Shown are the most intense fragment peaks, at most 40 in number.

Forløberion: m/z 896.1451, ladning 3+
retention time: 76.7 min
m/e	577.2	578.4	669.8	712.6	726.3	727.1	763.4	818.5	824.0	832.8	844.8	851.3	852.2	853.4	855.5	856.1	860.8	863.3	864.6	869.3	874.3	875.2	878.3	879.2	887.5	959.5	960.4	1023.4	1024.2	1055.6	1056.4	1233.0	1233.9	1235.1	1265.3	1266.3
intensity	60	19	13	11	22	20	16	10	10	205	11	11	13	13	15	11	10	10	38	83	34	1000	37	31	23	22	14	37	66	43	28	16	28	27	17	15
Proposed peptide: [TMT6plex]-EGQGNLPVRGTIPDM[Oxidation]IADSNK[TMT6plex] [90%]
Mods: a TMT 6/10/11-plex tag on the N-terminus, oxidation on M15 and a TMT 6/10/11-plex tag on K21
Molecular formula: C108[13C]8H194N30[15N]2O38S
Calculated mass: 2685.4162 Da
Share of listed intensity explained: 19%
Cleavages seen: 3 of 20
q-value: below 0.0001
Taxon: Mus musculus
Measured neutral mass: 2685.413 Da
Peaks accounted for: y3 at 577.2, y7 at 1023.4, b12²⁺ at 726.3, b14²⁺ at 832.8, b18²⁺ at 1055.6, y3 isotope at 578.4

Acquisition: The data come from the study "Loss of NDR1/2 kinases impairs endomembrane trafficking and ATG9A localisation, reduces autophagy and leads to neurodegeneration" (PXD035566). The sample under study is from Mus musculus. Sample details: strain: C57BL/6J background; material: hippocampus; time: postnatal day 20; extract: total proteome (phospho-enrichment flow-through), high-pH reversed-phase fraction; tmt mix: 5 control and 5 Ndr1/2 double knockout hippocampi; fraction: high-pH fraction 4. Peptides were generated by digestion with trypsin. Recorded with CID fragmentation (instrument: Orbitrap Eclipse). Fragment m/z values are accurate only to about 0.5.